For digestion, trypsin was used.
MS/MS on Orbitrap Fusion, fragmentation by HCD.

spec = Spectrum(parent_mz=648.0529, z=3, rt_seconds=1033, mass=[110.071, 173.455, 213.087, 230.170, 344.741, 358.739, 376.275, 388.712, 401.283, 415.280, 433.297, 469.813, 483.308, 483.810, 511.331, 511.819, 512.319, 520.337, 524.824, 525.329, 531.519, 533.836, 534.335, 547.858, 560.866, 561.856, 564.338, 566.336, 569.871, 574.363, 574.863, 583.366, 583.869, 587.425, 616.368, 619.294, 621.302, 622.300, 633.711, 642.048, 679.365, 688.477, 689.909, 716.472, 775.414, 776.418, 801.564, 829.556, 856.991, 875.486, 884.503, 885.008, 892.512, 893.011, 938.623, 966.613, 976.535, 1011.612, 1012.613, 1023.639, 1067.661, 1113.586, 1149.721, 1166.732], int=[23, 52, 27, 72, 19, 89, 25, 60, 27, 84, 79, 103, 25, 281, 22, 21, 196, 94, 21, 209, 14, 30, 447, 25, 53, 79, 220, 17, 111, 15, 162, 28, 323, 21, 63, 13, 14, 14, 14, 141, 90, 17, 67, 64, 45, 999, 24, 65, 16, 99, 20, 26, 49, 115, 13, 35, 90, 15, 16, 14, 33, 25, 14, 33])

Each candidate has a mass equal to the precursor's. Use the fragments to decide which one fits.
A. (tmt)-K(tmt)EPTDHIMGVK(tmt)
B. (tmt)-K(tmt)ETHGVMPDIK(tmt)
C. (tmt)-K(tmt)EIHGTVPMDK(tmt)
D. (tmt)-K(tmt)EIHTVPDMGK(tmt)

The answer is D. Counting the matched b and y ions gives 4 for A, 5 for B, 12 for C and 21 for D.

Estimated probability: 0.99
Fragment annotation:
376.28 y1
433.30 y2
564.34 y3
679.37 y4
776.42 y5
388.71 y5++
875.49 y6
976.54 y7
1113.59 y8
587.43 b1
716.47 b2
358.74 b2++
829.56 b3
415.28 b3++
966.61 b4
483.81 b4++
1067.66 b5
534.34 b5++
1166.73 b6
583.87 b6++
689.91 b8++
525.33 b5-H2O++
574.86 b6-H2O++
688.48 a2
801.56 a3
938.62 a4
642.05 p-H2O+++
213.09 int(PD)
110.07 imm. H
230.17 intact tag